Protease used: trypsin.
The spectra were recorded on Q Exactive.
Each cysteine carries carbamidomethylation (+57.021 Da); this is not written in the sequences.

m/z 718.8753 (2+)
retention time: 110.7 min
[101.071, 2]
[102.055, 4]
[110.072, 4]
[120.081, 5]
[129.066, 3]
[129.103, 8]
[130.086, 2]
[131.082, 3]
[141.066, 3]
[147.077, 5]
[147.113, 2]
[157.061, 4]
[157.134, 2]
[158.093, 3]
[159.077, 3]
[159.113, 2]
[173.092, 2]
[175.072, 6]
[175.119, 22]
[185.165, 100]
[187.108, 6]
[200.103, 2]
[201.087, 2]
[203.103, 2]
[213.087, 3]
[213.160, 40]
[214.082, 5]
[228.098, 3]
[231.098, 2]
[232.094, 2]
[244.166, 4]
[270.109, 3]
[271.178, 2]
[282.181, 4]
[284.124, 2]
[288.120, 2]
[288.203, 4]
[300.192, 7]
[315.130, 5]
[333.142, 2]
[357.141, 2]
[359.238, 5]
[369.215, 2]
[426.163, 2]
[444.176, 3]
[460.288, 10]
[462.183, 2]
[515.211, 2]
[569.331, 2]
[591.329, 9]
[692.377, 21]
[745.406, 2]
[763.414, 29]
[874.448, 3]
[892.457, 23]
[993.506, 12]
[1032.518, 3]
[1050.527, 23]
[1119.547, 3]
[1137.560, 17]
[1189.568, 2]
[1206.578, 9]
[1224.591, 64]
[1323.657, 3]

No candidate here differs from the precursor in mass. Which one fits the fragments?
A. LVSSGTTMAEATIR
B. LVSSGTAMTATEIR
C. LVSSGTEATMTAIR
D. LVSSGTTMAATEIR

C, that is, LVSSGTEATMTAIR. b and y ions with a match: 11 for A, 10 for B, 15 for C and 10 for D.

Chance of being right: 99%
Peak annotations: 185.165 is a2, 1224.591 is y12, 213.160 is b2, 763.414 is y7, 1050.527 is y10, 892.457 is y8, 175.119 is y1, 692.377 is y6, 1137.560 is y11, 993.506 is y9, 460.288 is y4, 591.329 is y5, 1206.578 is y12-H2O, 300.192 is b3, 175.072 is internal-SS, 187.108 is internal-VS, 147.077 is internal-SS-CO, 214.082 is internal-SSG-H2O, 359.238 is y3, 102.055 is imm. E, 282.181 is b3-H2O, 288.203 is y2, 157.061 is internal-SS-H2O, 159.077 is internal-GT, 158.093 is y1-NH3, 1032.518 is y10-H2O, 131.082 is internal-GT-CO, 1323.657 is y13, 141.066 is internal-GT-H2O, 213.087 is internal-TE-H2O, 874.448 is y8-H2O, 270.109 is internal-GTE-H2O, 1119.547 is y11-H2O, 232.094 is internal-SSG, 231.098 is internal-TE, 333.142 is internal-SSGT, 288.120 is internal-GTE, 745.406 is y7-H2O, 271.178 is y2-NH3, 369.215 is b4-H2O, 203.103 is internal-TE-CO, 201.087 is internal-EA, 173.092 is internal-AT, 159.113 is internal-VS-CO